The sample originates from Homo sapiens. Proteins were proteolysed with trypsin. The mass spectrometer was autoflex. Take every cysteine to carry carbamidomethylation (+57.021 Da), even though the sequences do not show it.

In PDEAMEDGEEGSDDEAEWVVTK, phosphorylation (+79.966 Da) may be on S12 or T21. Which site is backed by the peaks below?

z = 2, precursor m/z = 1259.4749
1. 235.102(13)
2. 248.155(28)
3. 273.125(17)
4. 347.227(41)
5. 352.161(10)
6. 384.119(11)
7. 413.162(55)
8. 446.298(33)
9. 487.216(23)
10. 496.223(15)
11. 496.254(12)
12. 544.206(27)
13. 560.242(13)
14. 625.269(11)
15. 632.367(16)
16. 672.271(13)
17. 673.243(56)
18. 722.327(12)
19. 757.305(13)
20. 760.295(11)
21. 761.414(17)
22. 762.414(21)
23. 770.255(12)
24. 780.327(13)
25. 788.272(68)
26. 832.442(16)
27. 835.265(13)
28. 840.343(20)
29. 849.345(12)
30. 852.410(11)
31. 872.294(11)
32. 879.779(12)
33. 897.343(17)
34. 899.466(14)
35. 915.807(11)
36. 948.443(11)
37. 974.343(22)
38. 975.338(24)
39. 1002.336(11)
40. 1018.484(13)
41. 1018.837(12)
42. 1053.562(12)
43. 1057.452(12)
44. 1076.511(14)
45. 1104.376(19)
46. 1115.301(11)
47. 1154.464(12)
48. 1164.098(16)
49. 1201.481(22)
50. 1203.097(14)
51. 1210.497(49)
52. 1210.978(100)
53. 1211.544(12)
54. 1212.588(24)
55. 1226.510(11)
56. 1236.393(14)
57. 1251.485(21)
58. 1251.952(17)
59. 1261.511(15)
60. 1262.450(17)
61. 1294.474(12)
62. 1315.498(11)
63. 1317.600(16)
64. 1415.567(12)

site: S12 | peptide: PDEAMEDGEEGS[Phospho]DDEAEWVVTK. What is seen for y2 at 248.155, y3 at 347.227 and y4 at 446.298 fits S12 and does not fit T21.

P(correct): 99%
Interpreted peaks: y2 at 248.155; y3 at 347.227; b4 at 413.162; y4 at 446.298; b5 at 544.206; y5 at 632.367; b6 at 673.243; y6 at 761.414; b7-H2O at 770.255; b7 at 788.272; y7 at 832.442; b9 at 974.343; b9 isotope at 975.338; y9 at 1076.511; prec-H3PO4 2+ at 1210.497; y12-H3PO4 at 1317.600; y12 at 1415.567